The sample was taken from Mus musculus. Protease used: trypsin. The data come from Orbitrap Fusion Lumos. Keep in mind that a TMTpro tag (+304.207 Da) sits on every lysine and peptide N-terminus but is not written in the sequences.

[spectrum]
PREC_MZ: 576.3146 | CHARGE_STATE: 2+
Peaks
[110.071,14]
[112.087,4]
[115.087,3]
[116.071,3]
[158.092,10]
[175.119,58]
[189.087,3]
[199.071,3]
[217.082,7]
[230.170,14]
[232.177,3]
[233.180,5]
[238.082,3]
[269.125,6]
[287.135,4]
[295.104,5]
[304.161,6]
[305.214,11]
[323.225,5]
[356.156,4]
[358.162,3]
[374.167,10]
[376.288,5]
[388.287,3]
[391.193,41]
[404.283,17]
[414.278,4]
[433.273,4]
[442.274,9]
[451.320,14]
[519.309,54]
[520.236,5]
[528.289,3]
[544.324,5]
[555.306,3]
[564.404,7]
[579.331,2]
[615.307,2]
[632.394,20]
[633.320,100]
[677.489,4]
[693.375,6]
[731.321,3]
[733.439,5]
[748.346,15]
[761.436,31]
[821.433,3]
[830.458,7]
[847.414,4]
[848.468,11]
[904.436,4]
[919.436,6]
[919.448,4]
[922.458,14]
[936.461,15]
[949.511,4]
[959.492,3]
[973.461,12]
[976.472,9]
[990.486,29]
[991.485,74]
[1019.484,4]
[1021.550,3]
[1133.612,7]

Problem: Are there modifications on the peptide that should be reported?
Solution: No, there is none to report.

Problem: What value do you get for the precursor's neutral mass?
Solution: With 1.00728 as the proton mass, (m/z − 1.00728) × 2 = 1150.615 Da.

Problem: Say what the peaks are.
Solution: 633.320 is y5 | 175.119 is y1 | 519.309 is b2 | 391.193 is y3 | 761.436 is b4 | 632.394 is b3 | 404.283 is b1 | 748.346 is y6 | 305.214 is tag ion | 848.468 is b5 | 374.167 is y3-17 | 158.092 is y1-17 | 217.082 is internal ES | 830.458 is b5-18 | 304.161 is y2 | 376.288 is a1 | 733.439 is a4 | 520.236 is y4 | 287.135 is y2-17 | 112.087 is imm(R-17) | 731.321 is y6-17 | 959.492 is b6-18 | 199.071 is internal ES-18 | 358.162 is internal DLE | 189.087 is internal ES-28 | 615.307 is y5-18

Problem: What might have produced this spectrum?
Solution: VDLESER
Confidence: 0.99

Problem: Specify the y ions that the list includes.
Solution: y1, y2, y3, y4, y5 and y6.